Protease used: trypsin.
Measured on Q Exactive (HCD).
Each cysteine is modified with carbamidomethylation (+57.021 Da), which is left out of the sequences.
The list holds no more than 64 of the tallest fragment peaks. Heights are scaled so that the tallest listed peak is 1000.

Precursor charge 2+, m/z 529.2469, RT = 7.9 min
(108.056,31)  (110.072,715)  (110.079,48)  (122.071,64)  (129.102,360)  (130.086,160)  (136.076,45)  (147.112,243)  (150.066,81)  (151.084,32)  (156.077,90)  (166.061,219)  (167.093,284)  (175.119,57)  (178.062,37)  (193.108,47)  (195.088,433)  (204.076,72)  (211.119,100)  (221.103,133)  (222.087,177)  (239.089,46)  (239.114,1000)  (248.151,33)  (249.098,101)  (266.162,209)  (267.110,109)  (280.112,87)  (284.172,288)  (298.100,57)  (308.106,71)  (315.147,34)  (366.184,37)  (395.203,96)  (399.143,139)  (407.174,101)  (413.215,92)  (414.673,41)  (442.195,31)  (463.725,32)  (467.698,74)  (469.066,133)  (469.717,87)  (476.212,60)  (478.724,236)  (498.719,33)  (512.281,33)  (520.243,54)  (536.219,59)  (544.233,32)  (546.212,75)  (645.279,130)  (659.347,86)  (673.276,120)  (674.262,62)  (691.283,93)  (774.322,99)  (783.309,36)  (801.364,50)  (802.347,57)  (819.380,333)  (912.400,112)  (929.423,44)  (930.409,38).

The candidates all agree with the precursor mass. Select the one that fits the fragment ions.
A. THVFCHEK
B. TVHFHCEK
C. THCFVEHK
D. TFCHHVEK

It's C: THCFVEHK. b and y ion matches: 6 for A, 2 for B, 12 for C and 4 for D.

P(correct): 99%
Annotation: 110.07 imm H, 129.10 y_1-H2O+, 130.09 y_1-NH3+, 147.11 y_1+, 211.12 a_2+, 221.10 b_2-H2O+, 239.11 b_2+, 249.10 int(EH-H2O), 266.16 y_2-H2O+, 267.11 int(EH), 280.11 int(CF-CO), 284.17 y_2+, 308.11 int(CF), 395.20 y_3-H2O+, 399.14 b_3+, 407.17 int(CFV), 413.22 y_3+, 469.72 y_7-H2O++, 478.72 y_7++, 512.28 y_4+, 520.24 precursor-H2O++, 536.22 int(CFVE), 544.23 int(HCFV), 546.21 b_4+, 645.28 b_5+, 659.35 y_5+, 774.32 b_6+, 801.36 y_6-H2O+, 802.35 y_6-NH3+, 819.38 y_6+